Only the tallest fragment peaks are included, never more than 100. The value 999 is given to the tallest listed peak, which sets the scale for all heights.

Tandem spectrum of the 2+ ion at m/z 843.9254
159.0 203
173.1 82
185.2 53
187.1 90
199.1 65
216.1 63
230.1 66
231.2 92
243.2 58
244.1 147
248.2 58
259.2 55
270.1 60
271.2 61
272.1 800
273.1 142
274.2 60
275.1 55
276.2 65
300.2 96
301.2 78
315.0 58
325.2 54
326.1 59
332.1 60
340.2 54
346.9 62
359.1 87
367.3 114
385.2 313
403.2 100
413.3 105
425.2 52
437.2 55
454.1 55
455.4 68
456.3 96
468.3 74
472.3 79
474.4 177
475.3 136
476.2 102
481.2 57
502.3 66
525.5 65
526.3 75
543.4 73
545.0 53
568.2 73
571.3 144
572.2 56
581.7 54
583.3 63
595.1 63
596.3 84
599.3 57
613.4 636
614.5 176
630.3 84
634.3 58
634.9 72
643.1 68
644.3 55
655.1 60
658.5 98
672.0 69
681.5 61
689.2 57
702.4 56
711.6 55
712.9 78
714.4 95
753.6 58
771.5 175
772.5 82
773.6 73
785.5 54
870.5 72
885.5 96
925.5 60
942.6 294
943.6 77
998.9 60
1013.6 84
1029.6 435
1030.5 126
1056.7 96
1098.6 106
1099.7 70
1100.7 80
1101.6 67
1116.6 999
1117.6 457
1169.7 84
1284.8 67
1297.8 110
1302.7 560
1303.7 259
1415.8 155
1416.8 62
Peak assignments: 403.2 y3 +RID | 613.4 y5 +PL | 714.4 y6 +T | 771.5 y7 +G | 885.5 y8 +N | 942.6 y9 +G | 1029.6 y10 +S | 1116.6 y11 +S | 1302.7 y12 +W | 1415.8 y13 +L | 173.1 b2 +DG | 272.1 b3 +V | 385.2 b4 +L | 571.3 b5 +W | 658.5 b6 +S | 596.3 y5-NH3 | 925.5 y9-NH3 | 1098.6 y11-H2O | 367.3 b4-H2O | 244.1 a3 | 543.4 a5 | 630.3 a6 | 159.0 immonium W | 572.2 b5 13C | 614.5 y5 13C | 772.5 y7 13C | 943.6 y9 13C | 1030.5 y10 13C | 1117.6 y11 13C | 1303.7 y12 13C | 1416.8 y13 13C
First choice: DGVLWSSGNGTPLRID
Confidence: 99%
Chemical formula: C73H115N21O25
Calculated mass: 1685.8373 Da
Share of listed intensity explained: 59%
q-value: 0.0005
Observed mass: 1685.836 Da
Peptide ends: one end was not made by the enzyme

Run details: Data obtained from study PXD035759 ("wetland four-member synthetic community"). Experimental condition: organism: Ruminiclostridium cellulolyticum + Desulfovibrio vulgaris + Methanospirillum hungatei + Methanosaeta concilii; strain: H10 + Hildenborough + JF-1 + GP6; material: cells (quad-culture cell pellet); medium: modified VM medium with 10 g/L cellulose. The enzyme used for digestion was trypsin. Instrument and fragmentation method: LTQ Orbitrap Elite, HCD. Fragment tolerance: 0.5 m/z.